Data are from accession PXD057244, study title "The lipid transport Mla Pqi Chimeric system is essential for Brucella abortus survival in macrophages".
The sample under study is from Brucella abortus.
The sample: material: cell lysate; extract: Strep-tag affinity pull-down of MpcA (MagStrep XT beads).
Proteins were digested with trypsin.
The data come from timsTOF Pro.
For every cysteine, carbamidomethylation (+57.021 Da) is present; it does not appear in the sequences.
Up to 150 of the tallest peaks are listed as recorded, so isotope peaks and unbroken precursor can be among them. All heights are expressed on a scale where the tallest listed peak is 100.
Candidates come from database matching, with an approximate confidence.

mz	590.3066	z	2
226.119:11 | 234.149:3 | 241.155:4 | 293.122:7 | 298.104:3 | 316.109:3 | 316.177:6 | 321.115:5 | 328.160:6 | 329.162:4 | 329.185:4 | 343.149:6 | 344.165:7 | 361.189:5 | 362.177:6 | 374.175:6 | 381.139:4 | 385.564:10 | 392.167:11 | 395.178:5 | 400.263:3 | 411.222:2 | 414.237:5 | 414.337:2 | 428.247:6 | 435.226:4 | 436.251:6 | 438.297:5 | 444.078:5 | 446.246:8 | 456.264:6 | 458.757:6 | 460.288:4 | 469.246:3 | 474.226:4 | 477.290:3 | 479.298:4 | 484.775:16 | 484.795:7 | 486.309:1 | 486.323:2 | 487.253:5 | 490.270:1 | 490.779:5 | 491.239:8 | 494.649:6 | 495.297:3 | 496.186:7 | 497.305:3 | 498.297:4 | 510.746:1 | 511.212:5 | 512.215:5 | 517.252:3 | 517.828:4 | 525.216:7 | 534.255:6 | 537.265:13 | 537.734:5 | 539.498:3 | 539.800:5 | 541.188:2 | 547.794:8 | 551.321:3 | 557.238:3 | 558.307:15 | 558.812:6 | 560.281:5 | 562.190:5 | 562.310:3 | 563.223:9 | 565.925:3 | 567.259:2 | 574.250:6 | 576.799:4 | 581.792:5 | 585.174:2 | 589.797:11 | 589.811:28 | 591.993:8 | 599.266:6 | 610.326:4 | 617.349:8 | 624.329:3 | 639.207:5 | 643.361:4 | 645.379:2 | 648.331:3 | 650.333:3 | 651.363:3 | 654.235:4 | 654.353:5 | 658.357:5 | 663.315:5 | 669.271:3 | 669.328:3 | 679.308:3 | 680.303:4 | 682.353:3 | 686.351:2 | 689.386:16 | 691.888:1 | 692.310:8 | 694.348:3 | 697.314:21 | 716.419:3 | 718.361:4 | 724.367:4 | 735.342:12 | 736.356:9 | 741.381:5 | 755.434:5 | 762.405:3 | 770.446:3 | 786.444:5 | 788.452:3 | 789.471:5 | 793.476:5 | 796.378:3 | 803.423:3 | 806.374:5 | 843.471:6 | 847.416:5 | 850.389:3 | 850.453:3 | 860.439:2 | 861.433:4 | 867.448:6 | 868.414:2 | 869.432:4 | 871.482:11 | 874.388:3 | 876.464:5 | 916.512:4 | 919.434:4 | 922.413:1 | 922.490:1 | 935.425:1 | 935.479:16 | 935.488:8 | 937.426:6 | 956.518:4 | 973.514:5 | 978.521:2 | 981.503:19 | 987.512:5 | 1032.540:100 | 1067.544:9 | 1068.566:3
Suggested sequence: FPM(ox)VVQEVSK
Reliability: very high, 99%
Competing matches: nothing close
Modifications: oxidation on M3; Chemical formula: C53H86N12O16S; Explained intensity: 22%; Stretches of unproven order: V5-Q6, S9-K10
Peak annotations: 234.149: y2, 689.386: y6, 788.452: y7, 935.488: y8, 1032.540: y9, 392.167: b3, 491.239: b4, 718.361: b6, 847.416: b7, 770.446: y7-H2O, 558.307: precursor-CH4SO 2+, 581.792: precursor-NH3 2+, 344.165: internal PM(ox)V, 558.812: precursor-CH4SO 2+ isotope